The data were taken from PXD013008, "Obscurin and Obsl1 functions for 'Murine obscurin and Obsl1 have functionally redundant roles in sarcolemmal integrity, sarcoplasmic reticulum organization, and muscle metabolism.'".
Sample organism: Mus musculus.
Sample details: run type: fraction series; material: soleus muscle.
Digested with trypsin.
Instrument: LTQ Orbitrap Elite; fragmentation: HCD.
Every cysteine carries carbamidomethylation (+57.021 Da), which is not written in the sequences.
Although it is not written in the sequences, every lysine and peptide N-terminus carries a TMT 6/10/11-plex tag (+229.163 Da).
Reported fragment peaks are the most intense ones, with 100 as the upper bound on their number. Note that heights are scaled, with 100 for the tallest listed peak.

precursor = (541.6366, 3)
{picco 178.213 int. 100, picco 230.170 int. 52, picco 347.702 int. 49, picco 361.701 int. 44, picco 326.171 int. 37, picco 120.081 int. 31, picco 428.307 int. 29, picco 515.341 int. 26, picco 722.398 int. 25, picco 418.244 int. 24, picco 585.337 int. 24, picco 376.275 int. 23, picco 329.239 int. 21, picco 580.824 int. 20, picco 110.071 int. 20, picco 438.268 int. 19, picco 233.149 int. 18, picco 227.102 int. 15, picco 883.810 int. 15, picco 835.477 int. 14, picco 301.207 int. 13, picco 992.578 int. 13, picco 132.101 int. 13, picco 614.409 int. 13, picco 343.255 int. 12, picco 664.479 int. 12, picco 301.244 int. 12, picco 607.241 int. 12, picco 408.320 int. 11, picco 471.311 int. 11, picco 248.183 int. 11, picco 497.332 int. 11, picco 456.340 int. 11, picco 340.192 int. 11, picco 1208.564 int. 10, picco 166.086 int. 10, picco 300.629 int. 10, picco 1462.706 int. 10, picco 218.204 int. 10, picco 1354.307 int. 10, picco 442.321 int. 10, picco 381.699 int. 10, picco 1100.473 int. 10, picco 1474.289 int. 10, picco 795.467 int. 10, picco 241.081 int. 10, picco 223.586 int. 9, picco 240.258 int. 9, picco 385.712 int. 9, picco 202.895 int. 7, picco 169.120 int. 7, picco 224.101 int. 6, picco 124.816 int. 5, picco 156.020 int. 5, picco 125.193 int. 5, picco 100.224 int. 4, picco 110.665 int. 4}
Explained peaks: y1 +L (132.101); y2 +T (233.149); b1 +A (301.207); b2 +H (438.268); b3 +F (585.337); b4 +H (722.398); b4^2 (361.701); b5 +L (835.477); b5^2 (418.244); b8^2 +PLD (580.824); int(PLD) (326.171); Imm-H (110.071); Imm-F (120.081); tag ion (230.170)
Possible sequences:
- AHFHLPLDMVTL (prob. 99%)
Modifications: only the fixed ones; Theoretical neutral mass: 1621.8853 Da; Mass error: +1.6 ppm; Matched intensity: 37%; Backbone bonds with an ion: 8 of 11; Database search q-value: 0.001; Precursor neutral mass: 1621.888 Da; Residues the ladder does not order: P6-D8, M9-V10